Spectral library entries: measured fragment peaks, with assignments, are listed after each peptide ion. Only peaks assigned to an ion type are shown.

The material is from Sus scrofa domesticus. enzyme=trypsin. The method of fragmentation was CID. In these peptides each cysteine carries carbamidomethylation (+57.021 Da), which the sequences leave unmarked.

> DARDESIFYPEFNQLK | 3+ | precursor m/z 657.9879
(70.06, 36) immonium P
(86.10, 39) immonium L/I
(101.07, 4) immonium Q
(120.08, 89) immonium F
(136.07, 100) immonium Y
(147.11, 4) y1
(199.11, 8) internal PE-CO
(227.10, 12) internal PE
(260.20, 5) y2
(429.72, 5) y7-NH3++
(438.23, 79) y7++
(467.72, 4) b8++
(519.77, 23) y8++
(549.25, 3) b9++
(649.36, 12) y5
(656.27, 6) b6-H2O
(674.27, 12) b6
(759.36, 4) a7
(769.35, 4) b7-H2O
(778.40, 9) y6
(787.36, 32) b7
(875.46, 64) y7
(906.43, 3) a8
(934.42, 43) b8
(1038.53, 6) y8
(1039.53, 8) y8 isotope
(1069.49, 3) a9
(1097.49, 16) b9
P(correct): 99%

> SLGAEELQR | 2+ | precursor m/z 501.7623
(60.04, 2) a1
(86.10, 26) immonium L/I
(102.06, 2) immonium E
(129.07, 3) internal GA
(171.11, 3) internal LG
(173.13, 100) a2
(175.12, 8) y1
(201.12, 14) b2
(240.13, 1) b3-H2O
(242.15, 2) internal LQ
(258.14, 11) b3
(286.15, 2) y2-NH3
(301.19, 2) a4
(303.18, 4) y2
(311.17, 2) b4-H2O
(329.18, 4) b4
(387.15, 1) internal GAEE
(401.70, 2) y7++
(416.26, 5) y3
(458.23, 1) b5
(492.76, 2) parent-H2O++
(493.25, 2) parent-NH3++
(545.30, 9) y4
(656.34, 2) y5-H2O
(674.34, 11) y5
(745.38, 4) y6
(784.39, 1) y7-H2O
(785.39, 1) y7-NH3
(802.41, 61) y7
P(correct): 99%